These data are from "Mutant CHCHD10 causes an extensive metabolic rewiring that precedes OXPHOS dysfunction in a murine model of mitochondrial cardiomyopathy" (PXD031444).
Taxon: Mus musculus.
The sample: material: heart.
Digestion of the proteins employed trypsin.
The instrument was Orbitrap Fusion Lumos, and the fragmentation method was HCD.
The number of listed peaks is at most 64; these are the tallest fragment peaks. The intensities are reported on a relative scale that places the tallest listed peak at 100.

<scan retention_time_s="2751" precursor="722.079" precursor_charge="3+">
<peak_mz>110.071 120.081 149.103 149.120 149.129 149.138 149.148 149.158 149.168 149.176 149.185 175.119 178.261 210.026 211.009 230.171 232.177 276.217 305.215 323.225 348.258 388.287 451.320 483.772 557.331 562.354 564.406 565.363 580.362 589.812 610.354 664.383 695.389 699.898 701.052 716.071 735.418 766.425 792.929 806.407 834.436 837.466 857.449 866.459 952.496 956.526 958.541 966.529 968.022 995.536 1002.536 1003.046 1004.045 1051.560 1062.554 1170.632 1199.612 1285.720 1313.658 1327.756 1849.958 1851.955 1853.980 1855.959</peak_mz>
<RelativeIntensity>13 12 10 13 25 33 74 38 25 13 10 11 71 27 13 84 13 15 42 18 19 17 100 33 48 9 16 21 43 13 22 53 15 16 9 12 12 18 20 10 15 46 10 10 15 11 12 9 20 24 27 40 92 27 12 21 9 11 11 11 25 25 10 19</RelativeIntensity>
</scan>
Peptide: [TMTpro]-NK[TMTpro]FDVDAADEK[TMTpro], very likely
Chemical formula: C77[13C]21H157N17[15N]6O30 | Monoisotopic mass: 2163.1993 Da | Bond coverage: 8 of 10 | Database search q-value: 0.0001 | Protein match: 5'-3' exoribonuclease 2 (Xrn2, Q9DBR1) | Location: 523-533 | Organism: Mus musculus | Order not shown by the fragments: N1-K2, F3-D4
Peak identities: 451.320: y1, 664.383: b6 2+, 557.331: b4 2+, 837.466: y5, 580.362: y2, 305.215: cleaved tag, 1051.560: y7, 792.929: b9 2+, 766.425: y4, 699.898: b7 2+, 952.496: y6, 695.389: y3, 716.071: prec-H2O 3+, 735.418: b8 2+, 120.081: immonium F, 1327.756: b6, 1313.658: y9, 857.449: b10 2+, 562.354: y2-H2O